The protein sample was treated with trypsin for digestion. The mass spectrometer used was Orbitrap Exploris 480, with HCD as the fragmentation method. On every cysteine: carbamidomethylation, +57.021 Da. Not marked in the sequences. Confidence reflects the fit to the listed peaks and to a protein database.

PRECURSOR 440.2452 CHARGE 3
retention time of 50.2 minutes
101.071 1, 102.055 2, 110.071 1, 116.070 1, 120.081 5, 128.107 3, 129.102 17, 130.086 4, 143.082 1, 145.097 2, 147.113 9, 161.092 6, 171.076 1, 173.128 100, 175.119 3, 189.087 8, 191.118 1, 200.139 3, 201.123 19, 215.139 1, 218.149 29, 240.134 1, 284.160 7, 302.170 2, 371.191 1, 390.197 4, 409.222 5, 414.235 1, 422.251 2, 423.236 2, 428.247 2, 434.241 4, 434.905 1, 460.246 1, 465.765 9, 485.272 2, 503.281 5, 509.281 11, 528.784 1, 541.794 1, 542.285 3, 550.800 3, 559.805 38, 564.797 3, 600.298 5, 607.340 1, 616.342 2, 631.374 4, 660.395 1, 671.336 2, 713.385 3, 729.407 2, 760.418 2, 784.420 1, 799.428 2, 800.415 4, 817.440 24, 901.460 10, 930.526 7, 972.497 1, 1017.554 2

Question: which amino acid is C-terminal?
K, that is, lysine.

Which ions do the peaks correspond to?
147.113 → y1 +K
218.149 → y2 +A
390.197 → y4 +GD
503.281 → y5 +L
631.374 → y6 +K
760.418 → y7 +E
817.440 → y8 +G
409.222 → y8^2
930.526 → y9 +I
465.765 → y9^2
1017.554 → y10 +S
509.281 → y10^2
559.805 → y11^2 +T
616.342 → y12^2 +L
201.123 → b2 +SL
302.170 → b3 +T
129.102 → y1-18
130.086 → y1-17
200.139 → y2-18
485.272 → y5-18
800.415 → y8-17
550.800 → y11-18^2
607.340 → y12-18^2
284.160 → b3-18
371.191 → b4-18
542.285 → b11-18^2
173.128 → a2
434.241 → parent-18^3
161.092 → TS-28 internal
171.076 → TS-18 internal
189.087 → TS internal
215.139 → LT internal
414.235 → KLGD internal
428.247 → IGEK internal
102.055 → imm(E)

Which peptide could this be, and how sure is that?
SLTSIGEKLGDAK
Probability: 99%

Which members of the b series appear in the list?
b2 and b3.

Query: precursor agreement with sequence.
That is an error of -0.2 ppm, since the calculated m/z is 440.2453.

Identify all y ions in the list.
y1, y2, y4, y5, y6, y7, y8, y9, y10, y11 and y12.